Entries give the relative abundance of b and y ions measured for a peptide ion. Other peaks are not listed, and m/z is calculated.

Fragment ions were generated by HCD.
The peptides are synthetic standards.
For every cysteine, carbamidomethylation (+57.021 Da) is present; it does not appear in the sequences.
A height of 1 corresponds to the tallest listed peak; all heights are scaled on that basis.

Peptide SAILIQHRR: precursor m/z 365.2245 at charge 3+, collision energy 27
159.076; 0.129 b2+ | 175.119; 0.129 y1+ | 234.643; 0.009 y3++ | 272.160; 0.025 b3+ |
298.672; 0.031 y4++ | 331.220; 0.005 y2+ | 355.214; 0.232 y5++ | 385.245; 0.017 b4+ |
411.756; 0.716 y6++ | 468.299; 1.000 y7++ | 503.817; 0.189 y8++ | 596.338; 0.016 y4+ |
709.422; 0.014 y5+

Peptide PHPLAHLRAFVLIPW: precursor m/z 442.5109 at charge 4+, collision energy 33
205.097; 0.151 y1+ | 235.119; 1.000 b2+ | 302.150; 0.568 y2+ | 380.886; 0.066 b10+++ |
413.908; 0.050 b11+++ | 445.256; 0.021 b4+ | 461.772; 0.012 b8++ | 489.298; 0.028 b13+++ |
497.291; 0.035 b9++ | 516.293; 0.018 b5+ | 557.328; 0.026 y14+++ | 557.842; 0.020 y9++ |
570.825; 0.327 b10++ | 620.359; 0.582 b11++ | 676.901; 0.273 b12++ | 733.443; 0.017 b13++ |
1239.711; 0.018 b11+

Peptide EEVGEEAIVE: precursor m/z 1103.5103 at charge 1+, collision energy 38
148.060; 0.083 y1+ | 247.129; 0.101 y2+ | 259.092; 1.000 b2+ | 358.161; 0.105 b3+ |
415.182; 0.257 b4+ | 544.225; 0.075 b5+ | 673.268; 0.060 b6+ | 744.305; 0.030 b7+

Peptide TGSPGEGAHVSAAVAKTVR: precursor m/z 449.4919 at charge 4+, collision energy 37
159.076; 0.925 b2+ | 175.119; 0.367 y1+ | 246.108; 0.147 b3+ | 252.169; 0.076 y4++ |
274.187; 0.119 y2+ | 287.687; 0.126 y5++ | 337.221; 0.059 y6++ | 343.161; 0.024 b4+ |
372.740; 0.070 y7++ | 375.235; 0.614 y3+ | 380.228; 0.065 y11+++ | 408.259; 0.057 y8++ |
422.914; 0.036 y13+++ | 451.775; 0.149 y9++ | 484.935; 0.106 y15+++ | 501.309; 0.070 y10++ |
503.330; 0.469 y4+ | 517.286; 0.093 y16+++ | 569.838; 0.161 y11++ | 574.367; 0.922 y5+ |
633.867; 0.099 y13++ | 673.436; 0.352 y6+ | 698.389; 0.057 y14++ | 726.900; 0.227 y15++ |
744.473; 0.314 y7+ | 775.426; 0.063 y16++ | 815.510; 0.310 y8+ | 902.542; 1.000 y9+ |
980.443; 0.019 b11+ | 1001.610; 0.331 y10+ | 1138.669; 0.050 y11+

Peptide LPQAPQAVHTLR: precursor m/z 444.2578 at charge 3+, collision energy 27
175.119; 0.076 y1+ | 211.144; 0.182 b2+ | 263.658; 0.226 y4++ | 288.203; 0.052 y2+ |
313.193; 0.052 y5++ | 339.203; 0.051 b3+ | 348.711; 0.046 y6++ | 389.251; 0.195 y3+ |
410.240; 0.135 b4+ | 412.741; 0.145 y7++ | 461.267; 1.000 y8++ | 471.761; 0.018 b9++ |
496.785; 0.764 y9++ | 507.293; 0.016 b5+ | 526.310; 0.447 y4+ | 560.815; 0.346 y10++ |
609.341; 0.538 y11++ | 625.378; 0.102 y5+ | 635.351; 0.044 b6+ | 696.415; 0.138 y6+ |
706.388; 0.080 b7+ | 824.474; 0.034 y7+ | 921.526; 0.198 y8+ | 992.564; 0.053 y9+

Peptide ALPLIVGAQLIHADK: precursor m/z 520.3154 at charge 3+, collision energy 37
147.113; 0.225 y1+ | 235.622; 0.095 y4++ | 262.140; 0.182 y2+ | 333.177; 0.500 y3+ |
412.735; 0.074 y7++ | 448.253; 0.132 y8++ | 470.236; 1.000 y4+ | 583.320; 0.655 y5+ |
664.439; 0.135 b7+ | 696.404; 0.581 y6+ | 824.462; 0.257 y7+ | 863.535; 0.130 b9+ |
895.500; 0.368 y8+

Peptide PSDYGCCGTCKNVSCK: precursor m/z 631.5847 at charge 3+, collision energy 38
147.113; 0.499 y1+ | 185.092; 0.360 b2+ | 300.119; 0.690 b3+ | 307.143; 0.932 y2+ |
394.175; 1.000 y3+ | 463.182; 0.151 b4+ | 493.244; 0.244 y4+ | 520.204; 0.099 b5+ |
607.287; 0.593 y5+ | 680.234; 0.066 b6+ | 687.275; 0.192 y11++ | 715.786; 0.382 y12++ |
735.382; 0.274 y6+ | 797.317; 0.271 y13++ | 854.831; 0.111 y14++ | 895.412; 0.298 y7+ |
898.347; 0.178 y15++ | 996.460; 0.131 y8+ | 1053.482; 0.386 y9+ | 1213.512; 0.304 y10+ |
1430.564; 0.135 y12+

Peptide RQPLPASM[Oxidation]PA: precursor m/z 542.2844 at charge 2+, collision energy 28
187.108; 1.000 y2+ | 285.167; 0.028 b2+ | 296.682; 0.036 b5++ | 332.200; 0.020 b6++ |
334.143; 0.033 y3+ | 375.716; 0.016 b7++ | 382.220; 0.002 b3+ | 421.175; 0.006 y4+ |
449.234; 0.032 b8++ | 495.304; 0.205 b4+ | 497.761; 0.002 b9++ | 589.265; 0.057 y6+ |
592.357; 0.004 b5+ | 663.394; 0.101 b6+ | 750.426; 0.074 b7+ | 799.402; 0.006 y8+ |
897.461; 0.613 b8+

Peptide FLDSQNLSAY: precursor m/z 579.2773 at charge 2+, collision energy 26
182.081; 1.000 y1+ | 253.118; 0.303 y2+ | 261.160; 0.081 b2+ | 340.150; 0.080 y3+ |
376.187; 0.027 b3+ | 453.234; 0.045 y4+ | 591.277; 0.051 b5+ | 705.320; 0.139 b6+ |
818.404; 0.128 b7+ | 905.436; 0.098 b8+ | 976.473; 0.144 b9+

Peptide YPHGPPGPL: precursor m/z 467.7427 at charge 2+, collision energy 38
132.102; 0.117 y1+ | 228.106; 0.007 b4++ | 229.155; 1.000 y2+ | 261.123; 0.041 b2+ |
276.632; 0.019 b5++ | 286.176; 0.095 y3+ | 325.158; 0.030 b6++ | 353.669; 0.022 b7++ |
383.229; 0.066 y4+ | 398.182; 0.186 b3+ | 455.204; 0.210 b4+ | 480.282; 0.094 y5+ |
537.303; 0.027 y6+ | 552.257; 0.133 b5+ | 649.309; 0.023 b6+ | 674.362; 0.012 y7+ |
706.331; 0.536 b7+ | 771.415; 0.010 y8+

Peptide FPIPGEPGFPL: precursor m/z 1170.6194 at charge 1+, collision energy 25
229.155; 0.081 y2+ | 245.128; 0.021 b2+ | 358.213; 0.039 b3+ | 376.223; 0.017 y3+ |
433.245; 0.003 y4+ | 455.265; 0.011 b4+ | 512.287; 0.019 b5+ | 530.297; 0.541 y5+ |
641.329; 0.457 b6+ | 659.340; 0.070 y6+ | 716.361; 0.002 y7+ | 738.382; 0.017 b7+ |
795.404; 0.085 b8+ | 813.414; 1.000 y8+ | 926.498; 0.078 y9+ | 942.472; 0.640 b9+ |
1023.551; 0.034 y10+ | 1039.525; 0.021 b10+

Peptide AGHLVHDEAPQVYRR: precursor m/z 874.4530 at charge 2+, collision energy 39
175.119; 0.300 y1+ | 266.125; 1.000 b3+ | 331.220; 0.007 y2+ | 379.209; 0.476 b4+ |
478.277; 0.200 b5+ | 494.283; 0.012 y3+ | 509.775; 0.033 y8++ | 567.289; 0.015 y9++ |
615.336; 0.050 b6+ | 627.815; 0.009 b12++ | 635.818; 0.053 y10++ | 685.352; 0.032 y11++ |
730.363; 0.080 b7+ | 741.894; 0.031 y12++ | 810.424; 0.023 y13++ | 818.463; 0.042 y6+ |
838.934; 0.009 y14++ | 859.406; 0.053 b8+ | 889.500; 0.058 y7+ | 930.443; 0.052 b9+ |
1018.543; 0.087 y8+ | 1133.570; 0.033 y9+ | 1155.554; 0.014 b11+ | 1254.623; 0.048 b12+ |
1270.629; 0.056 y10+ | 1369.697; 0.028 y11+ | 1573.787; 0.015 b14+

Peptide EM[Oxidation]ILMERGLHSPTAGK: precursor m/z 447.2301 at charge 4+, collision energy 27
147.113; 0.260 y1+ | 204.134; 0.108 y2+ | 237.140; 0.298 y5++ | 275.171; 0.117 y3+ |
277.085; 0.062 b2+ | 280.656; 0.156 y6++ | 341.861; 0.042 y10+++ | 349.185; 0.126 y7++ |
376.219; 0.088 y4+ | 384.876; 0.154 y11+++ | 390.169; 0.024 b3+ | 409.539; 0.022 b10+++ |
428.556; 0.574 y12+++ | 466.250; 1.000 y13+++ | 473.272; 0.801 y5+ | 503.945; 0.990 y14+++ |
512.288; 0.107 y10++ | 552.957; 0.138 y15+++ | 560.304; 0.472 y6+ | 576.810; 0.206 y11++ |
613.805; 0.047 b10++ | 642.330; 0.415 y12++ | 697.363; 0.068 y7+ | 698.872; 0.211 y13++ |
756.371; 0.047 b13++ | 1089.543; 0.023 b9+